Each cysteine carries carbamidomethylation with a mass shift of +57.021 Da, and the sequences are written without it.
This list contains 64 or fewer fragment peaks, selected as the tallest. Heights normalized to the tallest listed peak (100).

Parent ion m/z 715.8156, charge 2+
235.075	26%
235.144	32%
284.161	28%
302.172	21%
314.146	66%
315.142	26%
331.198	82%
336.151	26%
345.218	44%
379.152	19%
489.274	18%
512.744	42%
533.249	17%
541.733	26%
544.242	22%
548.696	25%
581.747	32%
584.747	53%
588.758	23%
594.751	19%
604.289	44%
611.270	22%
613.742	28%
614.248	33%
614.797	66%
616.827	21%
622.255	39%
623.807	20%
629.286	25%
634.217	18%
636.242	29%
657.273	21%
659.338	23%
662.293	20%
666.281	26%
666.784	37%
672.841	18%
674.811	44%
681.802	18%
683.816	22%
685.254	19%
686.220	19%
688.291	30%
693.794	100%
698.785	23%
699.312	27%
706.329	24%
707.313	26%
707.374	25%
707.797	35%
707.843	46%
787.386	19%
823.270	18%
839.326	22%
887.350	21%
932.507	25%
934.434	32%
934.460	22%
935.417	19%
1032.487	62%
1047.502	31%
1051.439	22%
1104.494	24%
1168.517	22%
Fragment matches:
331.20	y3 +PSK
787.39	y7
934.43	y8 +M[+15.9949]
1168.52	y10 +SM[+15.9949]
584.75	y10²⁺
666.28	y11²⁺ +Y
1104.49	y10-CH4SO
657.27	y11-H2O²⁺
235.14	a2
683.82	p-CH4SO²⁺
707.31	p-NH3²⁺
666.78	y11²⁺+i
Interpretation: VYSM[+15.9949]M[+15.9949]NEVNPSK
Reliability: highly likely, 90%
Modified residues: oxidation on M4 and oxidation on M5; Theoretical neutral mass: 1429.6218 Da; Intensity explained: 20%; Bonds covered: 5 of 11

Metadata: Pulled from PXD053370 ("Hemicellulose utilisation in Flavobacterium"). The sample analysed here came from Flavobacterium sp. F52. The sample: strain: DSM2064 (UW101); material: whole cells; medium: minimal A medium with xyloglucan. The proteins were cleaved with trypsin. The spectra were recorded on Orbitrap Fusion.